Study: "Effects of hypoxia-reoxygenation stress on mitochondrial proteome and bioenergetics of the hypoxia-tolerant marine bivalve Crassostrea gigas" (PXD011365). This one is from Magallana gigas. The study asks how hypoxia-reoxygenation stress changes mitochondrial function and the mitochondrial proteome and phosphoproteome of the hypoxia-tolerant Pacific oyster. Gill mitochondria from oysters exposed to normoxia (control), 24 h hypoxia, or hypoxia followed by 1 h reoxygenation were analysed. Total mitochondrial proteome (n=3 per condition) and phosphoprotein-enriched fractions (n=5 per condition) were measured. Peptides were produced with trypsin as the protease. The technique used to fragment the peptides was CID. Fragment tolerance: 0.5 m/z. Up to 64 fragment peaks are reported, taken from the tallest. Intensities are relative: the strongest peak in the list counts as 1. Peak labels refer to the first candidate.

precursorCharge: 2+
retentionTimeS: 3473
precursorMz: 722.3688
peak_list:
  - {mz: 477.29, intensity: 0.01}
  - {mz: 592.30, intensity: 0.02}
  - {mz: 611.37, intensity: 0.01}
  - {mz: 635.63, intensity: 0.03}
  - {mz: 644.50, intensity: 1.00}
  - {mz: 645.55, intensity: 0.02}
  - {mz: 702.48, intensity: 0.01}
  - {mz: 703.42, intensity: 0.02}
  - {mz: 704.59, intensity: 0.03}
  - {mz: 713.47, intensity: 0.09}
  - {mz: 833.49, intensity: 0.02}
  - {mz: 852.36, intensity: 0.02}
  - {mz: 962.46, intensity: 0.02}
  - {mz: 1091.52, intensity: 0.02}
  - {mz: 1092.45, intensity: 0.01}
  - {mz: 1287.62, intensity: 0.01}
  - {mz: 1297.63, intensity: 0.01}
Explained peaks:
477.29: y(5)
592.30: y(6) +D
962.46: y(9) +EIQ
1091.52: y(10) +E
644.50: y(12)(2+) +PV
611.37: b(6)
852.36: b(8) +IQ
1297.63: b(13)
703.42: y(7)-NH3
713.47: parent-H2O(2+)
1092.45: y(10) 13C
Shortlist:
1. GVPVEEIQDTSAAK (99%)
Mods: none
Formula: C61H102N16O24
Calculated monoisotopic mass: 1442.7253 Da
Matched intensity: 91%
From protein: Sodium/potassium-transporting ATPase subunit alpha (CGI_10005591, K1R0L4)
Organism: Magallana gigas
Precursor neutral mass: 1442.723 Da
Stretches of unproven order: G1-V2, P3-V4, I7-Q8, T10-A13